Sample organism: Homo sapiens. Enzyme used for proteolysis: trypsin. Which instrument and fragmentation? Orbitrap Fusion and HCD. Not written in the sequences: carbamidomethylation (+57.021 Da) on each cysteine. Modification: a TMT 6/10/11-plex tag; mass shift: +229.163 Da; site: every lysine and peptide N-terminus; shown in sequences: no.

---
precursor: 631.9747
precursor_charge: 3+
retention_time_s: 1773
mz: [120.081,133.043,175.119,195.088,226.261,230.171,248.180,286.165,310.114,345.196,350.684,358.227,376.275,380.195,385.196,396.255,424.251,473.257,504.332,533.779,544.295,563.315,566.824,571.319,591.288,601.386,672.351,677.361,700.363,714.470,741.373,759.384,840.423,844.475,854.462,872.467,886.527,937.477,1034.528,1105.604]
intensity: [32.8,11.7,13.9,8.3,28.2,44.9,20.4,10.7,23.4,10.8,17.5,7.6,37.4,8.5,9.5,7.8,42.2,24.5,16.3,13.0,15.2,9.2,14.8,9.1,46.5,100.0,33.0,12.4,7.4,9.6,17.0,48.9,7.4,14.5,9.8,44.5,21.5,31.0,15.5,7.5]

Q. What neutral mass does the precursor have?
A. 1892.902 Da, from (m/z − 1.00728) × 3.

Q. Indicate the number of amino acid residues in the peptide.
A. Number of residues: 14.

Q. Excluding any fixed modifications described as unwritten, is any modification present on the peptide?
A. The answer is no.

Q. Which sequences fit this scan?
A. GHFECPPYNSSTIR - 0.99

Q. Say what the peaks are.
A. 120.081 F immonium, 133.043 C(cam) immonium, 175.119 y1, 230.171 whole tag, 286.165 b3++, 350.684 b4++, 396.255 a2, 424.251 b2, 563.315 y5, 571.319 b3, 677.361 y6, 700.363 b4, 840.423 y7, 937.477 y8, 1034.528 y9

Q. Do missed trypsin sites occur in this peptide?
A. None.